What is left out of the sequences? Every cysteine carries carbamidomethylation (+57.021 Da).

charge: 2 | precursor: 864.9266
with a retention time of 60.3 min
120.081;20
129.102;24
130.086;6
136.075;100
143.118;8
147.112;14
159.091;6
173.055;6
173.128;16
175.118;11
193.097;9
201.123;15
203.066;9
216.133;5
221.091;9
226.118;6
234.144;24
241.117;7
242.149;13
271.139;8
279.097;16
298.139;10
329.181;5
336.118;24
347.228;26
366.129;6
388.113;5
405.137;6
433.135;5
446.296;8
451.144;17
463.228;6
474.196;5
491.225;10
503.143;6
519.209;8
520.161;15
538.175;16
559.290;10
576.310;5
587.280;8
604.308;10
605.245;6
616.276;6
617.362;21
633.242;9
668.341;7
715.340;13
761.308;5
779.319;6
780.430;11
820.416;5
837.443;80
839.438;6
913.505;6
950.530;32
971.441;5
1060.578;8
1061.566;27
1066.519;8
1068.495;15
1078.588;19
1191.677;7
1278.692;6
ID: DGYDSIQIGYGNVLSK
Confidence: high, 99%
Other contenders: none
Modifications: none; Formula: C76H117N19O27; Calculated mass: 1727.8366 Da; Precursor mass error: +1.2 ppm; Explained intensity: 73%; Bonds covered: 13 of 15; Source protein: Large ribosomal subunit protein uL3c (rpl3, A0T0H8); Neutral mass: 1727.839 Da; Residues whose order the peaks leave open: D1-G2, G11-N12
Fragment annotation:
120.081;20 = none
129.102;24 = y1-H2O
130.086;6 = y1-NH3
136.075;100 = imm Y
143.118;8 = none
147.112;14 = y1
159.091;6 = none
173.055;6 = b2
173.128;16 = internal SI-CO
175.118;11 = none
193.097;9 = internal GY-CO
201.123;15 = internal SI
203.066;9 = internal DS
216.133;5 = y2-H2O
221.091;9 = internal GY
226.118;6 = none
234.144;24 = y2
241.117;7 = none
242.149;13 = internal IQ
271.139;8 = internal GNV
279.097;16 = internal YD
298.139;10 = none
329.181;5 = internal SIQ
336.118;24 = b3
347.228;26 = y3
366.129;6 = internal YDS
388.113;5 = none
405.137;6 = none
433.135;5 = b4-H2O
446.296;8 = y4
451.144;17 = b4
463.228;6 = none
474.196;5 = none
491.225;10 = none
503.143;6 = none
519.209;8 = none
520.161;15 = b5-H2O
538.175;16 = b5
559.290;10 = none
576.310;5 = none
587.280;8 = none
604.308;10 = none
605.245;6 = none
616.276;6 = none
617.362;21 = y6
633.242;9 = none
668.341;7 = none
715.340;13 = none
761.308;5 = b7-H2O
779.319;6 = b7
780.430;11 = y7
820.416;5 = y8-NH3
837.443;80 = y8
839.438;6 = none
913.505;6 = none
950.530;32 = y9
971.441;5 = none
1060.578;8 = y10-H2O
1061.566;27 = y10-NH3
1066.519;8 = none
1068.495;15 = none
1078.588;19 = y10
1191.677;7 = y11
1278.692;6 = y12

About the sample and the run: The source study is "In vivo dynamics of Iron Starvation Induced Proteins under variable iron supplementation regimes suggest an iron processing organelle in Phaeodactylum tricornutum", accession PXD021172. The sample comes from Phaeodactylum tricornutum. Conditions of this sample: material: cells. Digested with trypsin. Instrument used: Q Exactive Plus.